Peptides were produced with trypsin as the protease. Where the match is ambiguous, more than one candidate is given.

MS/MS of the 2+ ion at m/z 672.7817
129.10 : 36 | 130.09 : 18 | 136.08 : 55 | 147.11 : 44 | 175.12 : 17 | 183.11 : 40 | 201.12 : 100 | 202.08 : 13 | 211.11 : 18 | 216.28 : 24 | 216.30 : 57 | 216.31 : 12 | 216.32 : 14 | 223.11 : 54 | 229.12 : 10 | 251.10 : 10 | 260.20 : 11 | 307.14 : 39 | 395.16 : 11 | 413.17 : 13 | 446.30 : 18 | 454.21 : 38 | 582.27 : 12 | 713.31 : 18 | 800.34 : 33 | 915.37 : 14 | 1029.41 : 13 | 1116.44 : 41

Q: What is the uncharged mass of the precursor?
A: The expression (m/z − 1.00728) × 2 evaluates to 1343.549 Da.

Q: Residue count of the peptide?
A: Residue count: 11.

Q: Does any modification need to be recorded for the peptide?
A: The answer is yes: carbamidomethylation on C10.

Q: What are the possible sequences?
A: EVSNDSMQFC(cam)K
Posterior probability: 99%

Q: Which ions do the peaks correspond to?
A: 129.10 (y1-H2O+), 130.09 (y1-NH3+), 147.11 (y1+), 201.12 (a2+), 202.08 (int(SN)), 211.11 (b2-H2O+), 229.12 (b2+), 307.14 (y2+), 413.17 (b4-NH3+), 454.21 (y3+), 582.27 (y4+), 713.31 (y5+), 800.34 (y6+), 915.37 (y7+), 1029.41 (y8+), 1116.44 (y9+)

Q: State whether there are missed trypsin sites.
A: None present.

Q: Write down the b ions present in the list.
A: b2.